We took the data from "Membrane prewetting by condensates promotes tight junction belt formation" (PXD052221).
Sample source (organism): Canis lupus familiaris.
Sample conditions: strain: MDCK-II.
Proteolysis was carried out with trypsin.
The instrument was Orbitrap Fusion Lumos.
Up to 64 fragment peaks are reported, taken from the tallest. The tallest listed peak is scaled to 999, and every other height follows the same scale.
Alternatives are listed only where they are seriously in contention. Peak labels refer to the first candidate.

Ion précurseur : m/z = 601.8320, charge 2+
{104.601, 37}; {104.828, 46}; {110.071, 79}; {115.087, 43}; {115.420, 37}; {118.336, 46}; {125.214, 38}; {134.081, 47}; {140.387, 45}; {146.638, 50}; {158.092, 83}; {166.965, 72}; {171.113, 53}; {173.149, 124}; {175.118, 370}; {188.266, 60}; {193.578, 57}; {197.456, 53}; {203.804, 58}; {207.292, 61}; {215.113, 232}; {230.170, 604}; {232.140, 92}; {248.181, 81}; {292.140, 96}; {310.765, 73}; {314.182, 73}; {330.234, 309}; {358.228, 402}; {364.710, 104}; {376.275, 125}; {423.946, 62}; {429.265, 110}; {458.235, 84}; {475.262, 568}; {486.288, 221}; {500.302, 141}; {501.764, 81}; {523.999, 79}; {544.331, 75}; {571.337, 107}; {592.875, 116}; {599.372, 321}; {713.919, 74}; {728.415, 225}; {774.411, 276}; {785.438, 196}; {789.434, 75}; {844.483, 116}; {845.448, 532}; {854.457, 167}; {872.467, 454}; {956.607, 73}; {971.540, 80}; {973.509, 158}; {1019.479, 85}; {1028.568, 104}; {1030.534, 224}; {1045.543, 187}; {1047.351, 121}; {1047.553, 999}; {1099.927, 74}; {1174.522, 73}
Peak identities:
230.170 → intact tag
475.262 → y5
845.448 → y9
872.467 → b7
358.228 → b1
175.118 → y1
599.372 → b4
330.234 → a1
774.411 → y8
215.113 → y2-NH3
728.415 → b5
486.288 → b3
785.438 → b6
854.457 → b7-H2O
429.265 → b2
232.140 → y2
458.235 → y5-NH3
158.092 → y1-NH3
971.540 → b8
314.182 → y3-NH3
171.113 → int(GL)
Sequence: (tmt)-QAGLEGSVGR, probability 0.90
PTMs: a TMT 6/10/11-plex tag on the N-terminus
Molecular formula: C47[13C]4H88N15[15N]O17
Monoisotopic mass: 1201.6618 Da
Precursor error: -10.3 ppm
Share of listed intensity explained: 55%
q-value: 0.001
Order not fixed by the main ion series: none